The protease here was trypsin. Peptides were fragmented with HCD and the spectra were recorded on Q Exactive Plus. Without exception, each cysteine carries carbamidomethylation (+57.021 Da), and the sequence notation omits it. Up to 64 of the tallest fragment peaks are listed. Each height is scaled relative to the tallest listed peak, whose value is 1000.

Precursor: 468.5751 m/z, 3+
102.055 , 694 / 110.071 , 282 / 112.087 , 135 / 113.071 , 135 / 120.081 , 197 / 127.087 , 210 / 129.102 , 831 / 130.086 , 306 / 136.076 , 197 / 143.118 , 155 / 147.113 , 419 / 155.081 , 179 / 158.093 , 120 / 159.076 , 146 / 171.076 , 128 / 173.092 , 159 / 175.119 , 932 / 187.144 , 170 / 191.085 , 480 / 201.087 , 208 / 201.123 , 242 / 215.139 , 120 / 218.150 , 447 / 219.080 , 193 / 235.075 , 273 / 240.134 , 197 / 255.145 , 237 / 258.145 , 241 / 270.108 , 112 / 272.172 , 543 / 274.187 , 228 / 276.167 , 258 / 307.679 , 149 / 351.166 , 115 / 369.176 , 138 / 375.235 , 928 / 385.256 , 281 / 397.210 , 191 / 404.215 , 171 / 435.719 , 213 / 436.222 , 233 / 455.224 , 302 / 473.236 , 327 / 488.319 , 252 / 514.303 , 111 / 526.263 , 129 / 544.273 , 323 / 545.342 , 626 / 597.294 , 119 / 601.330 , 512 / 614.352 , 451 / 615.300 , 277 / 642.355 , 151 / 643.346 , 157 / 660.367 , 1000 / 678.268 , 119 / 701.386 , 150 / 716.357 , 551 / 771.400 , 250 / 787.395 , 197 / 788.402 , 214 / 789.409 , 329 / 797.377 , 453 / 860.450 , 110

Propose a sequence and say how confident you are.
KENTAAEN(+0.98)GLTVR
Chance of being right: 99%

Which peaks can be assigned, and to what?
175.119: y1, 274.187: y2, 375.235: y3, 488.319: y4, 545.342: y5, 660.367: y6, 789.409: y7, 860.450: y8, 258.145: b2, 473.236: b4, 544.273: b5, 158.093: y1-NH3, 642.355: y6-H2O, 643.346: y6-NH3, 771.400: y7-H2O, 240.134: b2-H2O, 455.224: b4-H2O, 526.263: b5-H2O, 597.294: b6-H2O, 102.055: immonium E, 112.087: immonium R-NH3

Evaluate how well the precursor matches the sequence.
The theoretical m/z is 468.5757, which gives an error of -1.2 ppm.

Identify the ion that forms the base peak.
m/z 660.367, ion y6, the last 6 residues (NGLTVR), charge 1+.

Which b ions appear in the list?
b2, b4 and b5.

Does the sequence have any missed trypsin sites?
It contains 1, located after K1.